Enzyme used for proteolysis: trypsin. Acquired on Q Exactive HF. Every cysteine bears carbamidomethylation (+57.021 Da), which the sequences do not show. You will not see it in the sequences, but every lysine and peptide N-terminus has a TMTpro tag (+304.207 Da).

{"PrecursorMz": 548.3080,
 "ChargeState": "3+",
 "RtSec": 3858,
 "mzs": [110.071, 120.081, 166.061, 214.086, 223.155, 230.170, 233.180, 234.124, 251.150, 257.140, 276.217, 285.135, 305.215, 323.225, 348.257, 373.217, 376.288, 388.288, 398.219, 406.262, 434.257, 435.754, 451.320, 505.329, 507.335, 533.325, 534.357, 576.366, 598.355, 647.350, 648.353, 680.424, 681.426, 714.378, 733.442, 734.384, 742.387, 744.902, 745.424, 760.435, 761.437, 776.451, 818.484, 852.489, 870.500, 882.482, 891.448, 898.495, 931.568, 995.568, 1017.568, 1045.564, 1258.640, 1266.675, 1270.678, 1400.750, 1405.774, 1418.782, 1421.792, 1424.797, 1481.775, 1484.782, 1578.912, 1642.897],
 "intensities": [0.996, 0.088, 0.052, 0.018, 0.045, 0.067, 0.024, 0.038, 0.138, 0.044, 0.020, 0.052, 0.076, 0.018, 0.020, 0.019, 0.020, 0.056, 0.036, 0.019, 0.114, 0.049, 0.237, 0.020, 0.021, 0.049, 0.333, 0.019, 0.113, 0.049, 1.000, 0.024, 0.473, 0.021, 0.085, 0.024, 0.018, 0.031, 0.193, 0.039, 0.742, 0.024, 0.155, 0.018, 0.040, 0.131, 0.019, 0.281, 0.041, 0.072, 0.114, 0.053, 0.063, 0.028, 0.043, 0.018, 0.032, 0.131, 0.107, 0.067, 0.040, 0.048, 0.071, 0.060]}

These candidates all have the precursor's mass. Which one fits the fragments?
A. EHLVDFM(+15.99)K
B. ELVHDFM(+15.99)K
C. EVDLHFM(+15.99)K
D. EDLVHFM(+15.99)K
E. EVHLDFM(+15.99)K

The answer is C, EVDLHFM(+15.99)K. Matched b and y fragment ions: 7 for A, 7 for B, 12 for C, 9 for D and 8 for E.

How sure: 0.99
Ion assignments:
451.320  y(1)
598.355  y(2)
745.424  y(3)
373.217  y(3) 2+
882.482  y(4)
995.568  y(5)
434.257  b(1)
533.325  b(2)
648.353  b(3)
761.437  b(4)
898.495  b(5)
1045.564  b(6)
534.357  y(2)-CH4SO
681.426  y(3)-CH4SO
818.484  y(4)-CH4SO
931.568  y(5)-CH4SO
406.262  a(1)
505.329  a(2)
733.442  a(4)
870.500  a(5)
1017.568  a(6)
223.155  int(LH-CO)
251.150  int(LH)
257.140  int(HF-CO)
285.135  int(HF)
398.219  int(LHF)
110.071  immonium H
120.081  immonium F
305.215  intact tag